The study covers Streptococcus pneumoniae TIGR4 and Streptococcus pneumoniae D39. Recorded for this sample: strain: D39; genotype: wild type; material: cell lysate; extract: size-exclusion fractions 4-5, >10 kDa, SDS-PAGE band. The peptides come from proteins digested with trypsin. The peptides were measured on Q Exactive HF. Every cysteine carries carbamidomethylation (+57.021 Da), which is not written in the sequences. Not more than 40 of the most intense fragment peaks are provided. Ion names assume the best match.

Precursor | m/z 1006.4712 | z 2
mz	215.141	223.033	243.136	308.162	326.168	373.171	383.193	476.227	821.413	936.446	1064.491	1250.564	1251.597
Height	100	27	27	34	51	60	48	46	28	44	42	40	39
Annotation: 215.14 a2+, 243.14 b2+, 326.17 b3-H2O+, 373.17 internal TGVD, 383.19 b4-H2O+, 476.23 y4+, 821.41 y7+, 936.45 y8+, 1064.49 y9+, 1250.56 y10+
Peptide candidates:
- EITGVDFWQDMTLEEAK - strong
Modifications: none; Elemental formula: C89H134N20O31S; Theoretical neutral mass: 2010.9245 Da; Precursor error: +1.7 ppm; Bonds covered: 6 of 16; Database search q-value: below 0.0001; Protein: Lysine--tRNA ligase (lysS, Q04LI2); Taxon: Streptococcus pneumoniae; Residues whose order the peaks leave open: E1-I2, T3-F7, M11-L13, E14-K17